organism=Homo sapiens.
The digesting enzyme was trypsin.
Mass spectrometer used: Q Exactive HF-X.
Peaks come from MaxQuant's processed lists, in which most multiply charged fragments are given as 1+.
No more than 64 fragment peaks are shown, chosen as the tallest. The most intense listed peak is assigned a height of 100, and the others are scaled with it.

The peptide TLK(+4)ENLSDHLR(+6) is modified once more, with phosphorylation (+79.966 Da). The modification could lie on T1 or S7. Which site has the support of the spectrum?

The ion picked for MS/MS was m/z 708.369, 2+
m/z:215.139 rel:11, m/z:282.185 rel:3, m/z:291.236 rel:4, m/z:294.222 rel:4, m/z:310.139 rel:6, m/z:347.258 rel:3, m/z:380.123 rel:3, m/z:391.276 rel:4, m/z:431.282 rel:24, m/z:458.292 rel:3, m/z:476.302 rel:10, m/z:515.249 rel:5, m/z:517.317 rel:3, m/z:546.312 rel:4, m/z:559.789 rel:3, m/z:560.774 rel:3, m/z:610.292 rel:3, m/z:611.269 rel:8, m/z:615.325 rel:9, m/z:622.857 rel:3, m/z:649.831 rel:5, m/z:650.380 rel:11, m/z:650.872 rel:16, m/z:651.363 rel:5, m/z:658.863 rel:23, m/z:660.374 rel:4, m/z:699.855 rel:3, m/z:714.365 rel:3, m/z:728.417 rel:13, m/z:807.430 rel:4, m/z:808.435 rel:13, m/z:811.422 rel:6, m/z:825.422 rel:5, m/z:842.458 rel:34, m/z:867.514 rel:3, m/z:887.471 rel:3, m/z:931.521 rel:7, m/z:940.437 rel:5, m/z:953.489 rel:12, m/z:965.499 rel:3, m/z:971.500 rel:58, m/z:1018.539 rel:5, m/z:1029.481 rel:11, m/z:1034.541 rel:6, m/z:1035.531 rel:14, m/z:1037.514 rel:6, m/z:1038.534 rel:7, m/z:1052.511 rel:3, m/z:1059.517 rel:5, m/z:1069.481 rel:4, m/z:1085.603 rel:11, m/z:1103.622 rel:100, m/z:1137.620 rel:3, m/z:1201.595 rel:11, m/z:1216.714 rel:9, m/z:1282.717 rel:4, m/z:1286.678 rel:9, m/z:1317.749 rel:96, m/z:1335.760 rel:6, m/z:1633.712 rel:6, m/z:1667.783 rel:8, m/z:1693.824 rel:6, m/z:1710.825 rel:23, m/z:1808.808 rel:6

The site of modification is S7; the peptide is TLK(+4)ENLS(ph)DHLR(+6). Ion evidence (b2 at 215.139, b4 at 476.302 and y9 at 1201.595) fits S7, not T1.

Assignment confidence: 0.99
Identified fragments:
1103.622: y9-H3PO4
971.500: y8-H3PO4
842.458: y7-H3PO4
431.282: y3
728.417: y6-H3PO4
1201.595: y9
215.139: b2
476.302: b4
1216.714: y10-H3PO4
615.325: y5-H3PO4
940.437: y7
546.312: y4
1069.481: y8
294.222: y2
887.471: b8-H3PO4
699.855: precursor-NH3^2
1137.620: b10-H3PO4
458.292: b4-H2O
347.258: b3